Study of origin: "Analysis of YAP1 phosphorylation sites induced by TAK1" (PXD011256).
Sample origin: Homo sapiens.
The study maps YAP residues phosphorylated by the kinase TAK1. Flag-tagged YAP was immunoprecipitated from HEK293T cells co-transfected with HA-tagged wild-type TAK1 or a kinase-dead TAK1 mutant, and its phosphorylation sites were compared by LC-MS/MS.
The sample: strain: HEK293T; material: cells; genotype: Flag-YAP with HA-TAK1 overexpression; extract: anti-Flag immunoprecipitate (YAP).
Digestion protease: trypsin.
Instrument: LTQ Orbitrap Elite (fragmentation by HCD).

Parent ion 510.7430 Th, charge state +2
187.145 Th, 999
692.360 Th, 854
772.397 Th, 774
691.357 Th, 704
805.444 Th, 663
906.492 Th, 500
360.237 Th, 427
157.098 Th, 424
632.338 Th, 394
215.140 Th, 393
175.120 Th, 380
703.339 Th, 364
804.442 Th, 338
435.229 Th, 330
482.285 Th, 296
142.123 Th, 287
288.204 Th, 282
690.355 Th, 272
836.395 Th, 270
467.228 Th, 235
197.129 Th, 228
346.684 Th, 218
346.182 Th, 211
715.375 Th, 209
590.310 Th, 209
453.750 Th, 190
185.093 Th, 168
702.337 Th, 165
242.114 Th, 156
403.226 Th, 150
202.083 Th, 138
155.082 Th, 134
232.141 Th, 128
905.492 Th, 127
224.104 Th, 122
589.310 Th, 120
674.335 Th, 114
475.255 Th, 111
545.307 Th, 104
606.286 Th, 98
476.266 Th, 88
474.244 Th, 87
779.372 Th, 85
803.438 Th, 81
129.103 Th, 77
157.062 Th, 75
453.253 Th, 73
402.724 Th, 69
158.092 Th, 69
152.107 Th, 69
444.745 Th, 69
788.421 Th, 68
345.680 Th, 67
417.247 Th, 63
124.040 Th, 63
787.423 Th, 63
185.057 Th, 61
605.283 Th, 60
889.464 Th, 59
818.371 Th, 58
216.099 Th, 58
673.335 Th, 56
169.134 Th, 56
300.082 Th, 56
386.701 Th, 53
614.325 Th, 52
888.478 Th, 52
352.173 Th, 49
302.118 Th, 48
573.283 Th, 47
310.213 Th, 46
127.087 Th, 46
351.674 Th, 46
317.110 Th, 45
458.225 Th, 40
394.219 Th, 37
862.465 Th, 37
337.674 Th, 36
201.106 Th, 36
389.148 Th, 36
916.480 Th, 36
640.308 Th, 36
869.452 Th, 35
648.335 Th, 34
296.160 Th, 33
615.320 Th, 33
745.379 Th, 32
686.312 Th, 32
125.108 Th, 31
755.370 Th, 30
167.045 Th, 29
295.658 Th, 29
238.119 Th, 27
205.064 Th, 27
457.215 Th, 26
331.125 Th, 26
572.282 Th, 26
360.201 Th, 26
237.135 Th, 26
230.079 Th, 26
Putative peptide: SPGM[Oxidation]SQELR (99%)
Formula: C40H69N13O16S; Calculated monoisotopic mass: 1019.4706 Da; From protein: Transcriptional coactivator YAP1 (YAP1, P46937); Residues: 367-375; Organism: Homo sapiens; Observed mass: 1019.471 Da
Peak identities:
* 157.098 = a2
* 158.092 = y1-NH3
* 175.120 = y1
* 185.093 = b2
* 224.104 = b3-H2O
* 242.114 = b3
* 288.204 = y2
* 389.148 = b4
* 417.247 = y3
* 435.229 = y8-CH4SO(2+)
* 458.225 = y8-H2O(2+)
* 467.228 = y8(2+)
* 545.307 = y4
* 614.325 = y5-H2O
* 632.338 = y5
* 715.375 = y6-CH4SO
* 772.397 = y7-CH4SO
* 779.372 = y6
* 836.395 = y7
* 869.452 = y8-CH4SO